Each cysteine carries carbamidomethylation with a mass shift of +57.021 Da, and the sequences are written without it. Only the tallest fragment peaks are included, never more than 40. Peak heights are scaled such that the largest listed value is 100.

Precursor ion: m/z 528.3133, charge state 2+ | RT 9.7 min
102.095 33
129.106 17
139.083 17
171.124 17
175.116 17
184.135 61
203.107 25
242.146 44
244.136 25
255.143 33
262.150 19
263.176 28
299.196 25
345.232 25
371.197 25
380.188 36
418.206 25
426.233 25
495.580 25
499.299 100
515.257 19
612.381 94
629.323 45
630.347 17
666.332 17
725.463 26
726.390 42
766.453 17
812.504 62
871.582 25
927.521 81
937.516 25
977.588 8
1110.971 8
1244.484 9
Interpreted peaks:
175.12  y1 +R
499.30  y5
612.38  y6 +I
725.46  y7 +I
812.50  y8 +S
927.52  y9 +D
255.14  y2-NH3
426.23  b4-H2O
766.45  b8-H2O
ID: KDSIIGAVPR
Reliability: 99%
Formula: C46H82N14O14 | Theoretical neutral mass: 1054.6135 Da | Backbone bonds with an ion: 6 of 9 | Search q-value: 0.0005 | Neutral mass: 1054.612 Da | Order not fixed by the main ion series: G6-P9

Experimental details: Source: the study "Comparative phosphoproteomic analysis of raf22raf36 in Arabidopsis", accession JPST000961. The biological source of the sample is Arabidopsis thaliana. Peptides were generated by digestion with trypsin. The instrument used was TripleTOF 5600.